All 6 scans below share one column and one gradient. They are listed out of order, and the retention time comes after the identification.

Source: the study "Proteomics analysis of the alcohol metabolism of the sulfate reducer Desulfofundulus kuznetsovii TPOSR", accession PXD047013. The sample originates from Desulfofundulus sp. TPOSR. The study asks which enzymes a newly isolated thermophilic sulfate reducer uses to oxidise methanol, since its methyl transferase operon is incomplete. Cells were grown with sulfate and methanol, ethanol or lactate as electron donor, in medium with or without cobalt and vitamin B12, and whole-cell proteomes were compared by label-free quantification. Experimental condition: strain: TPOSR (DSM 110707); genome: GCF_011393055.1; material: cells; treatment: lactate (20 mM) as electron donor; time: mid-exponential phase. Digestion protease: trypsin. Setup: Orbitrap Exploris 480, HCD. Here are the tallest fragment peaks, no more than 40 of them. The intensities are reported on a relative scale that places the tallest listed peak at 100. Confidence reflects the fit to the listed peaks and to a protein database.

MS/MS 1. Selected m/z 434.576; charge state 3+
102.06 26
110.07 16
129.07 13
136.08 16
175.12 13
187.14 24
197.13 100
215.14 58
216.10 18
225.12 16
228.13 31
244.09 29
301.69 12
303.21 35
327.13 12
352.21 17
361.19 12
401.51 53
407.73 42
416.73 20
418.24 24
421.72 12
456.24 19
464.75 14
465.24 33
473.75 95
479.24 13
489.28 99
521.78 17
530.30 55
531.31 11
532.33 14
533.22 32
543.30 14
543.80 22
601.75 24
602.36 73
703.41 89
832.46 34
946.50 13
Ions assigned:
303.21  y(2) +RK
418.24  y(3) +D
489.28  y(4) +A
602.36  y(5) +L
301.69  y(5)²⁺
703.41  y(6) +T
352.21  y(6)²⁺
832.46  y(7) +E
416.73  y(7)²⁺
946.50  y(8) +N
473.75  y(8)²⁺
530.30  y(9)²⁺ +L
407.73  y(7)-H2O²⁺
464.75  y(8)-H2O²⁺
465.24  y(8)-NH3²⁺
521.78  y(9)-NH3²⁺
225.12  b(2)-H2O
102.06  a(1)
215.14  a(2)
216.10  internal NE-CO
228.13  internal LN
244.09  internal NE
Putative peptide: ELLNETLADRK
Conf.: 99%
Retention time: 20.3 min

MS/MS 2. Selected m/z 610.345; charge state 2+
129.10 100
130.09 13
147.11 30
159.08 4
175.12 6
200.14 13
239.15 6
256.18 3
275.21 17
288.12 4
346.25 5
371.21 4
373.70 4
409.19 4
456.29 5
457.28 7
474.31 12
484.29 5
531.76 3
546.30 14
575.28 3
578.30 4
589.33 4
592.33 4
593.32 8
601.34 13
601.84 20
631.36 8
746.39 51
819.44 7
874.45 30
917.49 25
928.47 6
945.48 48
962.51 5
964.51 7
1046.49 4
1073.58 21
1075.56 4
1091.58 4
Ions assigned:
147.11  y(1) +K
275.21  y(2) +K
346.25  y(3) +A
474.31  y(4) +Q
589.33  y(5) +D
964.51  y(8) +DLF
256.18  b(2) +VR
371.21  b(3) +D
484.29  b(4) +L
631.36  b(5) +F
746.39  b(6) +D
373.70  b(6)²⁺
874.45  b(7) +Q
945.48  b(8) +A
1073.58  b(9) +K
129.10  y(1)-H2O
130.09  y(1)-NH3
456.29  y(4)-H2O
457.28  y(4)-NH3
239.15  b(2)-NH3
917.49  a(8)
601.34  precursor-H2O²⁺
200.14  internal AK
Putative peptide: VRDLFDQAKK
Conf.: 99%
Retention time: 15.2 min

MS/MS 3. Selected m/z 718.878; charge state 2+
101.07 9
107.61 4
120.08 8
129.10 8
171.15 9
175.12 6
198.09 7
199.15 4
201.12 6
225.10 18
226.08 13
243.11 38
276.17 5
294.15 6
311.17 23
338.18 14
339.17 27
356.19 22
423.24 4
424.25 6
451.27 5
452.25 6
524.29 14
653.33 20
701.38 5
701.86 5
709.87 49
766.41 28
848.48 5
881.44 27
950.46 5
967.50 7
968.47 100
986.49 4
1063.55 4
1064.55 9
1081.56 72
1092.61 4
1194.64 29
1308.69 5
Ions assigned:
175.12  y(1) +R
276.17  y(2) +T
423.24  y(3) +F
524.29  y(4) +T
653.33  y(5) +E
766.41  y(6) +L
881.44  y(7) +D
968.47  y(8) +S
1081.56  y(9) +L
1194.64  y(10) +I
1308.69  y(11) +N
243.11  b(2) +QN
356.19  b(3) +I
950.46  y(8)-H2O
1063.55  y(9)-H2O
225.10  b(2)-H2O
226.08  b(2)-NH3
338.18  b(3)-H2O
339.17  b(3)-NH3
451.27  b(4)-H2O
452.25  b(4)-NH3
101.07  a(1)
709.87  precursor-H2O²⁺
201.12  internal LS
120.08  imm F
Putative peptide: QNILSDLETFTR
Conf.: 99%
Retention time: 44.3 min

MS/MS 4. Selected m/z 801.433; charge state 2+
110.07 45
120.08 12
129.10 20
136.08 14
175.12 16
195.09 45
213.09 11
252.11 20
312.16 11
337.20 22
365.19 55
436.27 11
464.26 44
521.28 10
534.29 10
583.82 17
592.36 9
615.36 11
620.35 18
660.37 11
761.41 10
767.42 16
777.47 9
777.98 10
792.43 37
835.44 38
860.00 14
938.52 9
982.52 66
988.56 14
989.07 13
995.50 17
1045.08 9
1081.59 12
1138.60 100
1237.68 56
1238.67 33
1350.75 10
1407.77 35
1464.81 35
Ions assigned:
175.12  y(1) +R
615.36  y(7)
835.44  y(9) +GY
982.52  y(10) +F
1081.59  y(11) +V
1138.60  y(12) +G
1237.68  y(13) +V
1350.75  y(14) +I
1407.77  y(15) +G
1464.81  y(16) +G
195.09  b(2) +HG
252.11  b(3) +G
365.19  b(4) +I
464.26  b(5) +V
521.28  b(6) +G
620.35  b(7) +V
767.42  b(8) +F
337.20  a(4)
436.27  a(5)
592.36  a(7)
792.43  precursor-H2O²⁺
110.07  imm H
120.08  imm F
136.08  imm Y
Putative peptide: HGGIVGVFGYGGGVIGR
Conf.: 99%
Retention time: 31.8 min

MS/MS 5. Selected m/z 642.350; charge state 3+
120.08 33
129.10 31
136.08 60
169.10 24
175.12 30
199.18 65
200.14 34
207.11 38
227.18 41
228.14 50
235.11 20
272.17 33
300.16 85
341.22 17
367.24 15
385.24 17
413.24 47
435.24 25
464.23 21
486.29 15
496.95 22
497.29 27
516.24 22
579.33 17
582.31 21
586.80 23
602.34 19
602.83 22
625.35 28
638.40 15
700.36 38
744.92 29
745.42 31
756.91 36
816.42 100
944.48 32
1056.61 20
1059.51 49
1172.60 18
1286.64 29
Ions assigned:
175.12  y(1) +R
272.17  y(2) +P
435.24  y(3) +Y
582.31  y(4) +F
816.42  y(6) +PH
944.48  y(7) +Q
1059.51  y(8) +D
1172.60  y(9) +L
586.80  y(9)²⁺
1286.64  y(10) +N
700.36  y(11)²⁺ +I
756.91  y(12)²⁺ +L
300.16  b(3) +ADI
413.24  b(4) +I
464.23  y(7)-NH3²⁺
385.24  a(4)
199.18  internal II-CO
200.14  internal IN-CO
227.18  internal II
228.14  internal IN
341.22  internal LIN
120.08  imm F
136.08  imm Y
Putative peptide: ADIILINLDQPHFYPR
Conf.: 99%
Retention time: 37.4 min

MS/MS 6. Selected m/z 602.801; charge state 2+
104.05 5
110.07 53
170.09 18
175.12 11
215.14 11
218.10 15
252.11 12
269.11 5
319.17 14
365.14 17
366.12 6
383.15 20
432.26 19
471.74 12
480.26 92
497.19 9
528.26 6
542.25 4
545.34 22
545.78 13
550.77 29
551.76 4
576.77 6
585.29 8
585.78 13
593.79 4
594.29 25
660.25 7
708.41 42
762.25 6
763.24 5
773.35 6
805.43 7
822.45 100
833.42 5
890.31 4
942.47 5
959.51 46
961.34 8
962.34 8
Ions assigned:
175.12  y(1) +R
319.17  y(3) +GS
432.26  y(4) +L
545.34  y(5) +I
708.41  y(6) +Y
822.45  y(7) +N
959.51  y(8) +H
480.26  y(8)²⁺
545.78  y(9)²⁺ +M
383.15  b(3) +NMH
497.19  b(4) +N
660.25  b(5) +Y
773.35  b(6) +I
805.43  y(7)-NH3
942.47  y(8)-NH3
471.74  y(8)-NH3²⁺
365.14  b(3)-H2O
366.12  b(3)-NH3
218.10  a(2)
593.79  precursor-H2O²⁺
594.29  precursor-NH3²⁺
252.11  internal HN
269.11  internal MH
528.26  internal HNYI
104.05  imm M
110.07  imm H
Putative peptide: NMHNYILGSR
Conf.: 99%
Retention time: 19.9 min